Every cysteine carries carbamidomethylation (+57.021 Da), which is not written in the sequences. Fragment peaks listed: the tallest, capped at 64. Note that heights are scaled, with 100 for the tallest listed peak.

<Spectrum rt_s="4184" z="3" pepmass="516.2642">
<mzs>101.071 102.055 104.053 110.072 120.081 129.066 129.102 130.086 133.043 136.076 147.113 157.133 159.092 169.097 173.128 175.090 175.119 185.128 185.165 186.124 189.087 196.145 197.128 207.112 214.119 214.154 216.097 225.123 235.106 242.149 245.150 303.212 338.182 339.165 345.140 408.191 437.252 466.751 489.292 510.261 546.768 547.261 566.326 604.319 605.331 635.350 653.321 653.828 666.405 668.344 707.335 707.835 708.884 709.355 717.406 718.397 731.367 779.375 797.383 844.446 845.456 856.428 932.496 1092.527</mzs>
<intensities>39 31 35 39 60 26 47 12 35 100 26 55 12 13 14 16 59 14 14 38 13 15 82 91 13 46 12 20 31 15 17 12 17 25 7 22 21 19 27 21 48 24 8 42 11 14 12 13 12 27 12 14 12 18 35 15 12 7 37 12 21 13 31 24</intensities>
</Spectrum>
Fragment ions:
a1: 101.07
immonium C(cam): 133.04
immonium W: 159.09
y1: 175.12
a2: 214.15
b2-NH3: 225.12
b2: 242.15
y3 2+: 245.15
y2: 303.21
b3-H2O: 338.18
b3-NH3: 339.17
b4-H2O: 437.25
y7 2+: 466.75
y3: 489.29
precursor-H2O 3+: 510.26
y8 2+: 546.77
y4: 604.32
y10 2+: 653.32
y10 2+ isotope: 653.83
y5: 717.41
y6: 845.46
y7: 932.50
y8: 1092.53
Peptide matches:
1. QINVCSQLDWKR 0.99
PTMs: only the fixed ones
Formula: C66H107N21O20S
Precursor mass error: -0.9 ppm
Share of listed intensity explained: 36%
Bond coverage: 9 of 11
Protein: Nuclear pore complex protein Nup98-Nup96 (Nup98, Q6PFD9)
Precursor neutral mass: 1545.771 Da
Order taken from the database: Q1-I2, N3-V4

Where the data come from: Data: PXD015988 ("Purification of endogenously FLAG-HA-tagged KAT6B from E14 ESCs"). The biological source of the sample is Mus musculus. Recorded for this sample: strain: E14 embryonic stem cells; material: nuclear extract; genotype: endogenous N-terminal FLAG-HA-tagged Kat6b; treatment: FLAG affinity purification, bait KAT6B; extract: anti-FLAG pull-down eluate, in-gel trypsin digest. Proteolysis: trypsin. Data were collected with HCD fragmentation on Orbitrap Fusion Lumos.